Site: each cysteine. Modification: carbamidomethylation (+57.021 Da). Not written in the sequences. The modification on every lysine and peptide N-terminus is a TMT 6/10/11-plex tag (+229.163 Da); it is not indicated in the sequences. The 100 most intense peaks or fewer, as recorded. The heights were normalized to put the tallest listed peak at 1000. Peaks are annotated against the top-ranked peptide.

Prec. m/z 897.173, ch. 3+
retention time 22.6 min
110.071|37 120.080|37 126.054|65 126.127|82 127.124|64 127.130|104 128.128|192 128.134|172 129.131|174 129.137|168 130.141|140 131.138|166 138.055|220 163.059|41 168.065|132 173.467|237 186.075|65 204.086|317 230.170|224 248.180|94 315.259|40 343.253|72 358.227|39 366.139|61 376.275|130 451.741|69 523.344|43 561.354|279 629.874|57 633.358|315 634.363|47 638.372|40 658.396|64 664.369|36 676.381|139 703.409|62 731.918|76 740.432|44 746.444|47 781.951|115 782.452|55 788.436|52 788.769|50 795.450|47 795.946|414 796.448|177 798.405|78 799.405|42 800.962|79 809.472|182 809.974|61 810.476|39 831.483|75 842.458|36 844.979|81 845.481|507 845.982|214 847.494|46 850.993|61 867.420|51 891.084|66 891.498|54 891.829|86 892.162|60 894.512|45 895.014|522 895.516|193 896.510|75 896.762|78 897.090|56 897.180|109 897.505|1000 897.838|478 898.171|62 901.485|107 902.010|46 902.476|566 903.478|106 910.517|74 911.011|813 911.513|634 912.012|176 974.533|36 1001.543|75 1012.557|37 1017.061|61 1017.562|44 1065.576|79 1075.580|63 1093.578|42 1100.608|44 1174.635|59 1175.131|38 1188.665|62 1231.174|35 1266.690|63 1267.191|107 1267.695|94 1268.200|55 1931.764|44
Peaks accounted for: y_1 +K (376.275) | y_3 +GQ (561.354) | y_6 +PEN (901.485) | b_1 +I (343.253) | b_4 +ISD (658.396) | b_7^2 +KNE (629.874) | b_8^2 +F (703.409) | b_9^2 +G (731.918) | b_10^2 +Q (795.946) | b_11^2 +V (845.481) | b_12^2 +V (895.014) | y_10-H2O (1266.690) | a_1 (315.259) | precursor-NH3^3 (891.498) | F immonium (120.080) | intact tag (230.170) | reporter ion (126.127) | reporter ion (127.124) | reporter ion (127.130) | reporter ion (128.128) | reporter ion (128.134) | reporter ion (129.131) | reporter ion (129.137) | reporter ion (130.141) | reporter ion (131.138) | b_10^2+i (796.448) | b_11^2+i (845.982) | precursor-NH3^3+i (891.829) | precursor-NH3^3+2i (892.162) | b_12^2+i (895.516) | y_10-H2O+i (1267.695)
Sequence: IISDKNEFGQVVPENGQK [99%]
Mods: only the fixed ones | Explained intensity: 36% | Backbone bonds with an ion: 10 of 17 | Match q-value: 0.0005 | Protein: Beta-xylanase (CTHT_0050050, G0SBF1) | Residues: 51-68 | Organism: Chaetomium thermophilum | Neutral mass: 2688.497 Da | Order not shown by the fragments: I2-D4, K5-E7, P13-N15, G16-Q17

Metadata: Organism of origin: Thermochaetoides thermophila. The sample: strain: CGMCC 3.17990; material: mycelium; medium: CCM medium; time: 3 days growth; temperature: 30, 50 and 55 °C mixed in one TMT set; fraction: 4. Digest: trypsin. Instrument = Q Exactive Plus; fragmentation = HCD.